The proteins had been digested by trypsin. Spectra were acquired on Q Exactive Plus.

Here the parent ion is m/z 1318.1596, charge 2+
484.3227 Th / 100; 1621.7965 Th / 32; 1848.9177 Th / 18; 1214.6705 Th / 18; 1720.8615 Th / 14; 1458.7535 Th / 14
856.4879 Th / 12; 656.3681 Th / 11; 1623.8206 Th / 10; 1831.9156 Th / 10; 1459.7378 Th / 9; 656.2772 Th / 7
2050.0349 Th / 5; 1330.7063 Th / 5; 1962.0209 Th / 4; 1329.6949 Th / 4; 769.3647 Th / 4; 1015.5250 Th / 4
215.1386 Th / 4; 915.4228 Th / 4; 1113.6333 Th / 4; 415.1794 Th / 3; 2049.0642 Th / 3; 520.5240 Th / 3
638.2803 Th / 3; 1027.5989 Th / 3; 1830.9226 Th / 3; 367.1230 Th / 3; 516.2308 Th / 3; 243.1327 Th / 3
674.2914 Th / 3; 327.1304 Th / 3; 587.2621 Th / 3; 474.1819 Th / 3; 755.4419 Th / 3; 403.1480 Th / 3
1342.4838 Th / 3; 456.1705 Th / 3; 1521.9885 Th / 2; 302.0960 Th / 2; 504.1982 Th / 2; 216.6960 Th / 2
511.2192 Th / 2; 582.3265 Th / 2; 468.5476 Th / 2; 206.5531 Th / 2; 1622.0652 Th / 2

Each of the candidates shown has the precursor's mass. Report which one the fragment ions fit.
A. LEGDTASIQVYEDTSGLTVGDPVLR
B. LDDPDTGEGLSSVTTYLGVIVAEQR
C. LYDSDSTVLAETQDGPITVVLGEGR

The peptide is LEGDTASIQVYEDTSGLTVGDPVLR (A).

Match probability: 99%
Peaks accounted for:
- a2, 215.14
- b2, 243.13
- int. EGD, 302.10
- b4, 415.18
- y4, 484.32
- b5, 516.23
- y5-NH3, 582.33
- b6, 587.26
- b7-H2O, 656.28
- y6, 656.37
- b7, 674.29
- y7, 755.44
- b8-H2O, 769.36
- y8, 856.49
- y11, 1113.63
- y12, 1214.67
- y13, 1329.69
- y13 M+1, 1330.71
- y14, 1458.75
- y15, 1621.80
- y16, 1720.86
- y17-H2O, 1830.92
- y17-NH3, 1831.92
- y17, 1848.92
- y18, 1962.02
- y19, 2049.06